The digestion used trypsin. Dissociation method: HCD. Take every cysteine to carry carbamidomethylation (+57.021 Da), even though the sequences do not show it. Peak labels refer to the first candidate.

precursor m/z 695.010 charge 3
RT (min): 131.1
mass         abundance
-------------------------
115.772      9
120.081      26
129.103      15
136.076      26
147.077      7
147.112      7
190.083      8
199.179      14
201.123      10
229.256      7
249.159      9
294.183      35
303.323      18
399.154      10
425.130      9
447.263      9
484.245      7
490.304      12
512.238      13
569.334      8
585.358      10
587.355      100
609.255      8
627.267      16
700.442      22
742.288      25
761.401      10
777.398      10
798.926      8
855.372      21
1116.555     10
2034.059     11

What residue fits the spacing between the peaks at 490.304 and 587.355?
Measured gap 97.051 versus residue mass 97.053: a match to proline (P).

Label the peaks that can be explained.
120.081,immonium F
129.103,y1-18
147.112,y1
294.183,y2
399.154,b4
484.245,a5
490.304,y4
512.238,b5
587.355,y5
609.255,b6-18
627.267,b6
700.442,y6
742.288,b7
777.398,y14-18^2
855.372,b8

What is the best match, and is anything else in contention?
PGDEIDDLIDNGEIPPVFK [99%]

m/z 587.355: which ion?
mz=587.355; ion=y5; description=the last 5 residues (PPVFK), charge 1+

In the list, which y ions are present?
y1, y2, y4, y5 and y6.

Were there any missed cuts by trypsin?
No missed sites.